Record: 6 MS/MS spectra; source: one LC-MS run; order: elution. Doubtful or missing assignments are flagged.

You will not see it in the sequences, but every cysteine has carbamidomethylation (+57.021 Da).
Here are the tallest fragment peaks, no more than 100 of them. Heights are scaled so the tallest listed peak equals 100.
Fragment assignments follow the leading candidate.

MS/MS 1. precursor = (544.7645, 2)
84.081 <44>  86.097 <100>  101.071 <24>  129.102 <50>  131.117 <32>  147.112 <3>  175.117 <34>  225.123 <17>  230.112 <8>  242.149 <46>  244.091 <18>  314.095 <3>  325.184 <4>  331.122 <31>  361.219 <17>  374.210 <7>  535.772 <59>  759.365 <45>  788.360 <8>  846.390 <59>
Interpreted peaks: no assignments
Interpretation: unknown

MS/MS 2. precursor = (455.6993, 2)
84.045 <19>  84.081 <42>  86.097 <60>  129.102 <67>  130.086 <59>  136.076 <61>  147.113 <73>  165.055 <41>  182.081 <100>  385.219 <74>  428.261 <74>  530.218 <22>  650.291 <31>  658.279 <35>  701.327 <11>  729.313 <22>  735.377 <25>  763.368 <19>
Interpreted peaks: 84.045 = imm. E-H2O, 136.076 = imm. Y, 182.081 = y1, 530.218 = b4, 658.279 = b5, 729.313 = b6
Interpretation: EREDQAY
ID confidence: 0.75

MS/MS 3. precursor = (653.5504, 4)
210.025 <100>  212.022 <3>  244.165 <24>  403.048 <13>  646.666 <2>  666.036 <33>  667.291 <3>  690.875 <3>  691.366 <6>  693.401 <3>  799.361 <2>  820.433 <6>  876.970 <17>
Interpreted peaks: no assignments
Interpretation: none found

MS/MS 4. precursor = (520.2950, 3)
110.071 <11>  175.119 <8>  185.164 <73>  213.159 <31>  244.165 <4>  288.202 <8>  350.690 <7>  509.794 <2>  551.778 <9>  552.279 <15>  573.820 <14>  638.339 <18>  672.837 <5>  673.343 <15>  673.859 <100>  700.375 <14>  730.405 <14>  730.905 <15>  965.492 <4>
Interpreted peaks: 175.119 = y1, 185.164 = a2, 213.159 = b2, 288.202 = y2, 509.794 = y9++, 573.820 = y10++, 638.339 = y11++, 673.859 = y12++, 730.405 = y13++, 730.905 = y13++ 13C
Interpretation: VLAEQFGVSRPSLR
ID confidence: 0.99
Formula: C69H115N21O20
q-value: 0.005

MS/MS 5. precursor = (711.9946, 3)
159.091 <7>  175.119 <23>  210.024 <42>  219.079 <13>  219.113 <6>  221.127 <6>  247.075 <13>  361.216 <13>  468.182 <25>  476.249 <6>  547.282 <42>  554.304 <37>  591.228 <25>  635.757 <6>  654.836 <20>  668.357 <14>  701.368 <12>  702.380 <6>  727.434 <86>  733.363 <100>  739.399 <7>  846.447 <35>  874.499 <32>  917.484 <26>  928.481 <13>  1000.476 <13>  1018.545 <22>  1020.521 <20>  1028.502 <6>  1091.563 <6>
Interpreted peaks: 159.091 = imm. W, 175.119 = y1, 361.216 = y3, 468.182 = b8-H2O++, 476.249 = y4, 547.282 = y5, 635.757 = b11-H2O++, 733.363 = y6, 846.447 = y7, 917.484 = y8
Interpretation: QAHGCHFDYTALWADVSR
ID confidence: 0.45
Other contenders: QAHGCHFNYTALWADVSR isolated at M+1 (prob. 0.45)
More than one peptide fits the precursor and some of the fragments.

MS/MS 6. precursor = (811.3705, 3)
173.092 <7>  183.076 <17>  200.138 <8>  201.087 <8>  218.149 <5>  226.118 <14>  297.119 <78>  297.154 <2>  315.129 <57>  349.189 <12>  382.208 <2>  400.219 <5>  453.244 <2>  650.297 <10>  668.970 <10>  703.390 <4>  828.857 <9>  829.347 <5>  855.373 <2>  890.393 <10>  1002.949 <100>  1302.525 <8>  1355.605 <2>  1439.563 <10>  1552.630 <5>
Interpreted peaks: 173.092 = a2, 183.076 = b2-H2O, 200.138 = y2-H2O, 201.087 = b2, 218.149 = y2, 226.118 = int. PQ, 297.119 = b3-H2O, 297.154 = int. PQA, 315.129 = b3, 349.189 = y3, 453.244 = int. NLPQ, 650.297 = y5, 890.393 = y15++, 1002.949 = y17++, 1302.525 = y10, 1439.563 = y11, 1552.630 = y12
Interpretation: EANLPQAGVLHCFTEDWDMAK
ID confidence: 0.95
Other contenders: EANLPQAGVLHCFTDDWEMAK (prob. 0.05)
More than one peptide fits the precursor and some of the fragments.
Formula: C106H158N28O34S2
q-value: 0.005

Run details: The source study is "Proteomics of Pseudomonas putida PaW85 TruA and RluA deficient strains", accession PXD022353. In terms of species, the sample is from Pseudomonas putida KT2440. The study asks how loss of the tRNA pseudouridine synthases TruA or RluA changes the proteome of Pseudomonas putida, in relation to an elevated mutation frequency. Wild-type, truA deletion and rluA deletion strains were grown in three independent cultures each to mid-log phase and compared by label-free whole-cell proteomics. Conditions of this sample: strain: PaW85 (KT2440 isogenic); material: whole cells; genotype: truA deletion; medium: M9 glucose + casamino acids; time: mid-log phase. The enzyme used for digestion was trypsin. MS/MS acquired on LTQ Orbitrap XL.